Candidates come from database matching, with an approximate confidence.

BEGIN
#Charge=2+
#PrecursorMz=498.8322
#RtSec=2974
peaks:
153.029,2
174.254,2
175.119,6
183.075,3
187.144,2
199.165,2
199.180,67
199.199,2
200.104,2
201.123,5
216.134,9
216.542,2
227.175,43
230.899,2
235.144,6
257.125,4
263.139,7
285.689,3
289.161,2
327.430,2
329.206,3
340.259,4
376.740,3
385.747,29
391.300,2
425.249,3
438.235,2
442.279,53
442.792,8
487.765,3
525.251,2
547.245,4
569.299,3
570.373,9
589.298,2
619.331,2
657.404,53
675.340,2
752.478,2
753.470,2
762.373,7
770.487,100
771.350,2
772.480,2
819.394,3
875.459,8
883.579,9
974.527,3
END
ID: IILSKPGIR, firm
Monoisotopic mass: 995.6492 Da
Mass error: +0.7 ppm
Explained intensity: 81%
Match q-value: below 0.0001
Source protein: Succinate--CoA ligase subunit beta (ENJ61_08030, A0A7C5Q0F7)
Location: 180-188
Organism: Aquifex aeolicus
Stretches of unproven order: P6-I8
Interpreted peaks: 175.119 = y1 | 442.279 = y4 | 570.373 = y5 | 285.689 = y5(2+) | 657.404 = y6 | 329.206 = y6(2+) | 770.487 = y7 | 385.747 = y7(2+) | 883.579 = y8 | 227.175 = b2 | 340.259 = b3 | 425.249 = y4-NH3 | 752.478 = y7-H2O | 376.740 = y7-H2O(2+) | 199.180 = a2 | 201.123 = internal LS | 216.134 = internal SK

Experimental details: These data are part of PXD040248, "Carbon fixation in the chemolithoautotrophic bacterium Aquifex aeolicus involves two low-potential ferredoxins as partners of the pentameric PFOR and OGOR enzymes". The analysed material came from Aquifex aeolicus. Recorded for this sample: strain: VF5; material: cells; medium: SME mineral medium with H2/CO2 and thiosulfate; time: late exponential phase; extract: soluble fraction. Proteins were cut into peptides with trypsin. Fragmentation by HCD; spectra measured on Q Exactive.